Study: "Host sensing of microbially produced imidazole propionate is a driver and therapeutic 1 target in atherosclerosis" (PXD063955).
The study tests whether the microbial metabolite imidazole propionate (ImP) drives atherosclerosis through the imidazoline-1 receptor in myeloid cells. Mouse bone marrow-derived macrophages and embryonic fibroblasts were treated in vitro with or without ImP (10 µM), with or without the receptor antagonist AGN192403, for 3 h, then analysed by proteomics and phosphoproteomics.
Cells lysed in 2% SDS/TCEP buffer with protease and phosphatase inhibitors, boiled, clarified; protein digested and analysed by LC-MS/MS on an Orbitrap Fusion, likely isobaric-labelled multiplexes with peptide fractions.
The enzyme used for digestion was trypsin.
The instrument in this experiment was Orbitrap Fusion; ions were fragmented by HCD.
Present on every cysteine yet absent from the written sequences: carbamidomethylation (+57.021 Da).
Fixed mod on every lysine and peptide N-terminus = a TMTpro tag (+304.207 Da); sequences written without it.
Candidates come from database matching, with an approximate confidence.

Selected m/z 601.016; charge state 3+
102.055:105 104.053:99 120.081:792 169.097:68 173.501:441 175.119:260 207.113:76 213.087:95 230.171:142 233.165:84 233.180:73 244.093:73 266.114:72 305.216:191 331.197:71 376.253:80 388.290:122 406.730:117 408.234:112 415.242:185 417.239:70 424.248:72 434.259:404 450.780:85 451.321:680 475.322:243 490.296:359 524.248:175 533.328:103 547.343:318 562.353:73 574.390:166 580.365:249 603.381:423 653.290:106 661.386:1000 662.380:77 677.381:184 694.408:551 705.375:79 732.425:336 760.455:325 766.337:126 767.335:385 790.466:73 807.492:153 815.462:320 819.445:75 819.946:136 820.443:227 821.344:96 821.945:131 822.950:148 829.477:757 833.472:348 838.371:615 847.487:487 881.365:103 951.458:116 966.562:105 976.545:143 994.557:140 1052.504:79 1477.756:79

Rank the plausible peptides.
#1 ELNVSFINEK (confident, 99%)

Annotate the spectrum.
ion	m/z
y1	451.321
y2	580.365
y3	694.408
y4	807.492
b1	434.259
b2	547.343
b3	661.386
b4	760.455
b5	847.487
b6	994.557
y2-H2O	562.353
y3-NH3	677.381
y4-NH3	790.466
b5-H2O	829.477
b6-H2O	976.545
a6	966.562
internal NE	244.093
immonium E	102.055
immonium F	120.081
tag ion	305.216

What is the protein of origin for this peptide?
Choline-phosphate cytidylyltransferase A (Pcyt1a, P49586), residues 229 to 238; it is shared, with other genes numbering 1.

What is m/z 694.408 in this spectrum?
Peak m/z 694.408 -> y3: the last 3 residues (NEK), charge 1+.